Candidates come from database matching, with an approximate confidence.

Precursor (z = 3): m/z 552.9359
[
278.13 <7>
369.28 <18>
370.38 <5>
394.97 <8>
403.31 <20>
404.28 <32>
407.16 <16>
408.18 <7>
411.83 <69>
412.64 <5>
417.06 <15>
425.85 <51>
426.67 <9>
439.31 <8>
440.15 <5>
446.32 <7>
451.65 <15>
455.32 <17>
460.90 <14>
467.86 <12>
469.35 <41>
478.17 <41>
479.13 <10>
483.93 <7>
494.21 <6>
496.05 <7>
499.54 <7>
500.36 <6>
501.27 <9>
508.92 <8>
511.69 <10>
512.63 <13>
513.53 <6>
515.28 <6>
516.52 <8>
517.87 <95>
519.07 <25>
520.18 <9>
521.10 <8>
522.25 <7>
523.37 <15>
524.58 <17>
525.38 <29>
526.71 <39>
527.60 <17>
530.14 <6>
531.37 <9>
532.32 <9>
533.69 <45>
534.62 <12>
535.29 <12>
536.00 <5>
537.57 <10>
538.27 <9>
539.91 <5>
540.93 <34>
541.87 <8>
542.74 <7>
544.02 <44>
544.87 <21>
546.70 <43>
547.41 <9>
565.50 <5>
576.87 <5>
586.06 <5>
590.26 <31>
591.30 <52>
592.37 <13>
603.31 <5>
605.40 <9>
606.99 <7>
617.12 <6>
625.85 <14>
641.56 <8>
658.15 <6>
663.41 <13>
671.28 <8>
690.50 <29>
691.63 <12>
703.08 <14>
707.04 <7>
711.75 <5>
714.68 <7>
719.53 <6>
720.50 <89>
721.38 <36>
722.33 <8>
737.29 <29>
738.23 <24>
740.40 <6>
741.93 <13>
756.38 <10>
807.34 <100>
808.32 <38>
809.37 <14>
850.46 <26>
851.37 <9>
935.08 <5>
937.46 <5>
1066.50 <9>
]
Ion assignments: {"278.13": "y(2)+", "369.28": "b(7)++", "404.28": "y(7)++", "407.16": "y(3)+", "425.85": "b(8)++", "460.90": "y(8)++", "469.35": "b(9)++", "478.17": "y(4)+", "479.13": "y(4)+ isotope", "494.21": "b(5)+", "517.87": "y(9)++", "533.69": "b(10)++", "590.26": "b(11)++", "591.30": "y(5)+", "592.37": "y(5)+ isotope", "625.85": "b(12)++", "690.50": "b(13)++", "720.50": "y(6)+", "721.38": "y(6)+ isotope", "737.29": "b(7)+", "807.34": "y(7)+", "808.32": "y(7)+ isotope", "850.46": "b(8)+", "851.37": "b(8)+ isotope", "937.46": "b(9)+", "1066.50": "b(10)+"}
ID: IGDHAENISELAEMK
ID confidence: 99%
Mods: none
Theoretical neutral mass: 1655.7825 Da
Precursor mass error: +2.0 ppm
Explained intensity: 49%
Bond coverage: 9 of 14
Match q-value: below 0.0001
Neutral mass: 1655.786 Da
Order not shown by the fragments: I1-A5, M14-K15

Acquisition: The sample was taken from Eubacterium limosum. Sample details: strain: ATCC 8486; genome: CP019962.1; material: cells; treatment: gamma-butyrobetaine as growth substrate; dose: 50 mM; medium: defined anaerobic low salt medium. Enzyme used for proteolysis: trypsin. Which instrument? Orbitrap Fusion. MS2 resolution: low (0.5 m/z tolerance).